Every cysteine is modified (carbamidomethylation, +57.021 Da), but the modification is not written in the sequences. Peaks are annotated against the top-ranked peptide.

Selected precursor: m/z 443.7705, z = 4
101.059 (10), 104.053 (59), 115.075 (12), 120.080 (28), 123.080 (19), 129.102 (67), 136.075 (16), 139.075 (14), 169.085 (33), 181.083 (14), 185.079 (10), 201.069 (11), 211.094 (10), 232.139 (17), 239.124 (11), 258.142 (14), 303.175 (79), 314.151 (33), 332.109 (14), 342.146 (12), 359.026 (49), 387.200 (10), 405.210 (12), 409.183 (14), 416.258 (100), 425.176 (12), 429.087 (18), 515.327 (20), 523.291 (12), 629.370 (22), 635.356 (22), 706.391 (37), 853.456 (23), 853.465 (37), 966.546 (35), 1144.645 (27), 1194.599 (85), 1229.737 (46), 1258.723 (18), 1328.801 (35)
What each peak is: y4 at 416.258, y3 at 303.175, immonium M at 104.053, immonium F at 120.080, b10 at 1144.645, b11++ at 629.370, y5 at 515.327, y2 at 232.139, b2 at 258.142, b9++ at 523.291, b3 at 405.210, b3-H2O at 387.200
Matches:
  GK(+72.02)FMKPGKVVLVLAGR: leaning
Neutral mass: 1771.053 Da

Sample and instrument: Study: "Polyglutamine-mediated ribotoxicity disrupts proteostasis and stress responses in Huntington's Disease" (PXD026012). Organisms in this study: Homo sapiens and Mus musculus. Conditions of this sample: method: HCD, Orbitrap MS/MS peak list (MaxQuant). Proteins were subjected to digestion with trypsin. Fragments with a clear isotope pattern were recalculated as singly charged ions.